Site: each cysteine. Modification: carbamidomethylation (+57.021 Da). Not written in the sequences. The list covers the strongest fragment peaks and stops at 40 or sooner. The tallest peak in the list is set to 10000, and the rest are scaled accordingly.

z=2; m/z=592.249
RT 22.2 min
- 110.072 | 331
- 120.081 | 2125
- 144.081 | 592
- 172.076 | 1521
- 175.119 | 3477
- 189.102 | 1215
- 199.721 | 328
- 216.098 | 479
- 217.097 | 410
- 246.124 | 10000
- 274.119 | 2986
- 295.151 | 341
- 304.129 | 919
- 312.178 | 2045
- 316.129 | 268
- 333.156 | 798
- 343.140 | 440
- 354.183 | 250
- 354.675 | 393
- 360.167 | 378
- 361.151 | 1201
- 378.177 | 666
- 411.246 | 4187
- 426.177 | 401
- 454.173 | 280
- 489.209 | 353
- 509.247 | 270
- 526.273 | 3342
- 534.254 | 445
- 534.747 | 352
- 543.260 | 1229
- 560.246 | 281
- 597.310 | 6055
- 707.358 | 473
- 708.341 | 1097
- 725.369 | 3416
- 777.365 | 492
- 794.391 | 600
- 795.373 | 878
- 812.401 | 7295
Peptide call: GS(+79.97)FSQADVHR (0.99)
Chemical formula: C46H71N16O19P
Calculated mass: 1182.4819 Da
Protein's organism: Homo sapiens
Neutral mass: 1182.483 Da
Order not shown by the fragments: G1-F3
Peak identities: {"110.072": "imm(H)", "120.081": "imm(F)", "175.119": "y(1)", "216.098": "internal-SQ", "274.119": "b(3)-H3PO4", "295.151": "y(2)-NH3", "312.178": "y(2)", "354.183": "y(6)-H2O++", "354.675": "y(6)-NH3++", "361.151": "b(4)-H3PO4", "411.246": "y(3)", "489.209": "b(5)-H3PO4", "509.247": "y(4)-NH3", "526.273": "y(4)", "543.260": "precursor-H3PO4++", "560.246": "b(6)-H3PO4", "597.310": "y(5)", "707.358": "y(6)-H2O", "708.341": "y(6)-NH3", "725.369": "y(6)", "794.391": "y(7)-H2O", "795.373": "y(7)-NH3", "812.401": "y(7)"}

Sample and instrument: The biological material was derived from Homo sapiens. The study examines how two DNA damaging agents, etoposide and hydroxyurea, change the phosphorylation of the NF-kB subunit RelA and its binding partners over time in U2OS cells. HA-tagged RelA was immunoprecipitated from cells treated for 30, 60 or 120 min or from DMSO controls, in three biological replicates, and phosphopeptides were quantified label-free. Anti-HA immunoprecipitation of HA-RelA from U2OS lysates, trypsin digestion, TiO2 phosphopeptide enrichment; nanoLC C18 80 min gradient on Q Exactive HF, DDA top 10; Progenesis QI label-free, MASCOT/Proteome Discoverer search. Sample conditions: strain: U2OS expressing HA-RelA; material: HA-RelA immunoprecipitate from cell lysate; genotype: stable HA-RelA expression; extract: TiO2 phosphopeptide enrichment; medium: DMEM with 10% fetal bovine serum. Peptides were generated by digestion with trypsin. The instrument in this experiment was Q Exactive HF; ions were fragmented by CID.